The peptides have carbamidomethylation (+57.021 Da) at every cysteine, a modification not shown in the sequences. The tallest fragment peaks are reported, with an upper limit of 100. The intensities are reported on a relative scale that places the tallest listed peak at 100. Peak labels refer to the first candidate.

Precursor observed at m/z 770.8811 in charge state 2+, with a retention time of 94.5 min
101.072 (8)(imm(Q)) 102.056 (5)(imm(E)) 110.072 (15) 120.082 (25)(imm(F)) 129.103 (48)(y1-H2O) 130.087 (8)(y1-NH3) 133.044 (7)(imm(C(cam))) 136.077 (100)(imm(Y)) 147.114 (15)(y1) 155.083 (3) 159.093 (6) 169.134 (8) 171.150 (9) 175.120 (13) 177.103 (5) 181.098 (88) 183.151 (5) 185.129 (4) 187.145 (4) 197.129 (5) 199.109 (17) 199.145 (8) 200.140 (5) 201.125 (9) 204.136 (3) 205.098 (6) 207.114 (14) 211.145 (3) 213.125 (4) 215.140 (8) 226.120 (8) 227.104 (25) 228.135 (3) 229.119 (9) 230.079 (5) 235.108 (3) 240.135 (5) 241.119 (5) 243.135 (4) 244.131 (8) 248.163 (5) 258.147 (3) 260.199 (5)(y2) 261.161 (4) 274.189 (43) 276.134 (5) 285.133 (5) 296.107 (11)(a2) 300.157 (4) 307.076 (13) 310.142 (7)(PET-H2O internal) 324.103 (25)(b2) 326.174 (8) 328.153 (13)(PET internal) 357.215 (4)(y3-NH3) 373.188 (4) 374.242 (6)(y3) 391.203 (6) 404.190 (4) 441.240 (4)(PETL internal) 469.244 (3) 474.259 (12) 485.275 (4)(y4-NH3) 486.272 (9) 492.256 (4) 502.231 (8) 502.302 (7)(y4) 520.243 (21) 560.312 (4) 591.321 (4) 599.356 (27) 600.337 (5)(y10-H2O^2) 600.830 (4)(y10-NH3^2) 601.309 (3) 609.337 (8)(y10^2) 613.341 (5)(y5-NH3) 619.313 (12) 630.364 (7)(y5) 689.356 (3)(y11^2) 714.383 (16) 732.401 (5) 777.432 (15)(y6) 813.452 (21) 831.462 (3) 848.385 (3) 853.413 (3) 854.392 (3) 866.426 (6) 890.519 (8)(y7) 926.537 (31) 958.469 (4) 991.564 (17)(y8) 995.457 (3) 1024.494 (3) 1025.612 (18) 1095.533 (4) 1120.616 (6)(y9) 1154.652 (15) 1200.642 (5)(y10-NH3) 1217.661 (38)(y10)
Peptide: YCPETLFQQNLK
Estimated confidence: confident, 99%
Chemical formula: C69H105N17O21S
Intensity explained: 39%
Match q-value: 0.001
Protein match: DUF1776-domain-containing protein (CAALFM_CR06620WA, A0A1D8PT92)
Location: 295-306
Neutral mass: 1539.748 Da
Termini: one end was not made by the enzyme
Residues whose order the peaks leave open: none

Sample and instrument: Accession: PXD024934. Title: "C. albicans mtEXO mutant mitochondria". The sample under study is from Candida albicans. The sample: material: isolated mitochondria; extract: FASP trypsin digest. Proteins were subjected to digestion with trypsin. For these measurements the instrument was LTQ Orbitrap Elite and fragmentation was done by HCD.